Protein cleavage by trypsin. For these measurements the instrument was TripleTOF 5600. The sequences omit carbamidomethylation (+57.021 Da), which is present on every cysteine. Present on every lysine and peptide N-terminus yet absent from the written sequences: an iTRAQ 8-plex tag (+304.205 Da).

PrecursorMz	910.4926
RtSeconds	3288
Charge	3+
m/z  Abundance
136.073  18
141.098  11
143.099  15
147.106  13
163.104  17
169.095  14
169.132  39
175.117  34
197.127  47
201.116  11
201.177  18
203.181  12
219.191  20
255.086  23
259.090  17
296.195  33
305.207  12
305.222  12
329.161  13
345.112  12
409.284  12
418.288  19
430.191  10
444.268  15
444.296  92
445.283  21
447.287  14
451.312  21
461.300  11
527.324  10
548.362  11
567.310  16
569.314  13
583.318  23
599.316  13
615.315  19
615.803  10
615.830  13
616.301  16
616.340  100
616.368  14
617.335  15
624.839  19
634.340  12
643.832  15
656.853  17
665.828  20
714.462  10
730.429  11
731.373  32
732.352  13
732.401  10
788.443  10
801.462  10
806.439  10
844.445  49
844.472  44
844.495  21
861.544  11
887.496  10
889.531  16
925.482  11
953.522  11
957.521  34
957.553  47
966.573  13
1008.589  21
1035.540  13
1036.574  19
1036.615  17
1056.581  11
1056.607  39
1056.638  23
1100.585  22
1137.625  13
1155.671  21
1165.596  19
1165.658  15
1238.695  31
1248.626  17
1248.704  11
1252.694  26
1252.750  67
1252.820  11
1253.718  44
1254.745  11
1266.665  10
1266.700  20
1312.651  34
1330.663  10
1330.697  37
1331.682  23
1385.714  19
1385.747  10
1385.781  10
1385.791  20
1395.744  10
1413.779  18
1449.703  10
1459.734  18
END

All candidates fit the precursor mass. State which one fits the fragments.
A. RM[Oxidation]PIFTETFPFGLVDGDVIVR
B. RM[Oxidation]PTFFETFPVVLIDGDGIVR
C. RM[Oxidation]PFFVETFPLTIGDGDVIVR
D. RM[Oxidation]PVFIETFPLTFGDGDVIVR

RM[Oxidation]PTFFETFPVVLIDGDGIVR, candidate B. The number of matched b and y ions is 2 for A, 14 for B, 1 for C and 1 for D.

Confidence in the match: secure, 99%
Annotated peaks: y6 at 616.34; y4 at 444.30; y12 at 1252.75; y8 at 844.45; y10 at 1056.61; b8-H2O at 1312.65; y9 at 957.52; y1 at 175.12; internal PVV at 296.20; y7 at 731.37; b6 at 1100.59; y11 at 1155.67; b7^2 at 615.32; b9-H2O at 1459.73; y6-NH3 at 599.32; b5 at 953.52; b4 at 806.44; b4-H2O at 788.44; b8 at 1330.66